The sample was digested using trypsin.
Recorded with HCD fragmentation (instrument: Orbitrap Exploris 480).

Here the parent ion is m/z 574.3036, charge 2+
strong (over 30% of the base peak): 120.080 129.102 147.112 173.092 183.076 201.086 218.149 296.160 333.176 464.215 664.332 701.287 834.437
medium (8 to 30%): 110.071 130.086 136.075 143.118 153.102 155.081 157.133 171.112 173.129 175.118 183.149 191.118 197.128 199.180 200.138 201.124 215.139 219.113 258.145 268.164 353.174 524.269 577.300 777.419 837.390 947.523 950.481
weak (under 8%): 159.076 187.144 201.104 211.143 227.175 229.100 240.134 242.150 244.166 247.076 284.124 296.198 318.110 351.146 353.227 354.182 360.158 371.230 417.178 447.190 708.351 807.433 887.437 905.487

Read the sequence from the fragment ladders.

With m/z 574.3036 and charge 2+, the precursor has a neutral mass of 1146.593 Da.

y series, reading in from the C-terminus, initial value water plus a proton (19.018):
y1 147.112: +128.094 = K
y2 218.149: +71.037 = A
y3 333.176: +115.027 = D
y4 464.215: +131.039 = M
y5 577.300: +113.085 = L/I
y6 664.332: +87.032 = S
y7 777.419: +113.087 = L/I
y8 834.437: +57.018 = G
y9 947.523: +113.086 = L/I
MH+ exceeds the last y ion by 200.08, corresponding to a gap that may be A + E, or C + P (this step gives no order)

From these steps alone: (200.08 Da)LGLSLMDAK. Read L as L or I.

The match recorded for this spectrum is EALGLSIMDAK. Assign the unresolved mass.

Gap 200.08 -> EA (200.080)
Its calculated mass is 1146.595 Da, and the precursor gives 1146.593.

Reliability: secure, 99%
Identified fragments: 129.102 y1-H2O; 130.086 y1-NH3; 143.118 LG-CO internal; 147.112 y1; 171.112 LG internal; 173.092 a2; 183.076 b2-H2O; 200.138 y2-H2O; 201.086 b2; 201.124 y2-NH3; 218.149 y2; 240.134 GLS-H2O internal; 242.150 ALG internal; 247.076 MD internal; 258.145 GLS internal; 296.160 b3-H2O; 318.110 MDA internal; 333.176 y3; 360.158 IMD internal; 371.230 LGLS internal; 447.190 y4-NH3; 464.215 y4; 577.300 y5; 664.332 y6; 777.419 y7; 834.437 y8; 947.523 y9